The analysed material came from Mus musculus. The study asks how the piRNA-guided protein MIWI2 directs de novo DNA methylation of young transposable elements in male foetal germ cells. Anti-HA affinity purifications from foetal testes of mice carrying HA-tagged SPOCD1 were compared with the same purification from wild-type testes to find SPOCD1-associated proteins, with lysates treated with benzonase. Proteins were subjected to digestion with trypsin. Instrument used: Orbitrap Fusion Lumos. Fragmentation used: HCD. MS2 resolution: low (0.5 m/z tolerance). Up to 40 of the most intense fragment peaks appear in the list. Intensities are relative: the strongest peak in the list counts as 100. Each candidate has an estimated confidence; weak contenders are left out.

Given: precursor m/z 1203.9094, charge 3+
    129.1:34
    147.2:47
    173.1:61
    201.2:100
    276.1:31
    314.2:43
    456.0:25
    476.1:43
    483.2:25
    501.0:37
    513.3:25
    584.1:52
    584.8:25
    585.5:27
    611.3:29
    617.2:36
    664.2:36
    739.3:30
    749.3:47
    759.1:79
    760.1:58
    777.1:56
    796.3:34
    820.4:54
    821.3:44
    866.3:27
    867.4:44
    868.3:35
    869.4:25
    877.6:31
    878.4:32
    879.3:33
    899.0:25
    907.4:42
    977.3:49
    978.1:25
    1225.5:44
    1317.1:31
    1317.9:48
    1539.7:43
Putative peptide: TVLC[+57.0215]GTC[+57.0215]GQPADKAAGGAGAQVGGSISSGSSASSVTVTR
Posterior probability: 0.90
Mods: carbamidomethylation on C4 and carbamidomethylation on C7
Calculated mass: 3608.7159 Da
Mass error: -2.6 ppm
Share of listed intensity explained: 40%
Bonds covered: 10 of 38
Observed mass: 3608.706 Da
Ions assigned:
201.2  b2
173.1  a2
820.4  y8
977.3  b9
749.3  y7
1225.5  y13
314.2  b3
1539.7  y17
476.1  y4
907.4  y9
1317.1  y30++
276.1  y2
978.1  b9 isotope
513.3  b5-H2O